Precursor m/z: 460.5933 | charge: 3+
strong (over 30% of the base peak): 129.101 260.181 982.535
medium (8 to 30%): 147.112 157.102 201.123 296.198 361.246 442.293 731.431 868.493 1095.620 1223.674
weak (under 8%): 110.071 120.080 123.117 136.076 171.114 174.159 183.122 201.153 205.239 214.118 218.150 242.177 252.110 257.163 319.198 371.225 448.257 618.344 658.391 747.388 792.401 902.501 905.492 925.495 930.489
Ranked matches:
1. GVGAIGGHIDALTAK | firm, 99%
Mods: none
Molecular formula: C60H102N18O19
Calculated mass: 1378.7569 Da
Explained intensity: 60%
Bond coverage: 10 of 14
Neutral mass: 1378.758 Da
Interpreted peaks:
y1: 147.112
y2: 218.150
y3: 319.198
y6: 618.344
y7: 731.431
y8: 868.493
y10: 982.535
y11: 1095.620
y13: 1223.674
b3: 214.118
y2-17: 201.123
b11-18: 930.489
a2: 129.101
internal IG: 171.114
internal GGH: 252.110
immonium H: 110.071

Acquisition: For digestion, trypsin was used.